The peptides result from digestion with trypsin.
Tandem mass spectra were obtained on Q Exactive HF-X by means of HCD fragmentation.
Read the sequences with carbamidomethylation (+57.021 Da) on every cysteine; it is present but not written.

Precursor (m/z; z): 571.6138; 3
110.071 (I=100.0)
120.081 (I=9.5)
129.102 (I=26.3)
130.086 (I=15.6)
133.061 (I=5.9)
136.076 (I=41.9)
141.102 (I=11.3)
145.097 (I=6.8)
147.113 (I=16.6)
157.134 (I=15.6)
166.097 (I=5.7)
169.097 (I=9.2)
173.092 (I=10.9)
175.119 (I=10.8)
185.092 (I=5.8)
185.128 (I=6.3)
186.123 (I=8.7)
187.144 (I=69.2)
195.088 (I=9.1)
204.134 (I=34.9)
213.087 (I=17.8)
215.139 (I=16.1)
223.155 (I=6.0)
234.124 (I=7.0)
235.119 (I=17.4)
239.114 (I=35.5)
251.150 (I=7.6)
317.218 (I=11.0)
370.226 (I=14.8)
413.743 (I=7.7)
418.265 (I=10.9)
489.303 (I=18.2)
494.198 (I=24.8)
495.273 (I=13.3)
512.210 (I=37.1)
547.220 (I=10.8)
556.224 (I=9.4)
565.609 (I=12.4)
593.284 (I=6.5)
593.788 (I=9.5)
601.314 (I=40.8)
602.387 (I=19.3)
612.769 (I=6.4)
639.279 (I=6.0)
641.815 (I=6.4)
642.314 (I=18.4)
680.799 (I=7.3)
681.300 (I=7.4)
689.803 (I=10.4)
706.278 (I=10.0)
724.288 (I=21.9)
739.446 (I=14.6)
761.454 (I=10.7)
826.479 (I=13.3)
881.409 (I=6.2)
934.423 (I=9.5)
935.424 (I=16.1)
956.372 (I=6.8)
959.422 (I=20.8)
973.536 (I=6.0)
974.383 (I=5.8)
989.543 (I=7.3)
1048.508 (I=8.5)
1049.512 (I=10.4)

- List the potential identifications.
  HTASDPDYSHLATLGK, firm

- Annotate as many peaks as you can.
  147.113 → y1
204.134 → y2
317.218 → y3
418.265 → y4
489.303 → y5
602.387 → y6
739.446 → y7
370.226 → y7^2+
826.479 → y8
413.743 → y8^2+
989.543 → y9
495.273 → y9^2+
601.314 → y11^2+
239.114 → b2
512.210 → b5
724.288 → b7
974.383 → b9
556.224 → b10^2+
612.769 → b11^2+
129.102 → y1-H2O
130.086 → y1-NH3
186.123 → y2-H2O
494.198 → b5-H2O
706.278 → b7-H2O
956.372 → b9-H2O
547.220 → b10-H2O^2+
639.279 → b12-H2O^2+
689.803 → b13-H2O^2+
565.609 → parent-H2O^3+
145.097 → int(TA-CO)
157.134 → int(LA-CO)
173.092 → int(TA)
185.092 → int(DP-CO)
185.128 → int(LA)
187.144 → int(TL-CO)
213.087 → int(DP)
215.139 → int(TL)
223.155 → int(HL-CO)
251.150 → int(HL)
110.071 → imm(H)
136.076 → imm(Y)

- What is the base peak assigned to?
  The signal at m/z 110.071 is annotated imm(H): the immonium ion of histidine.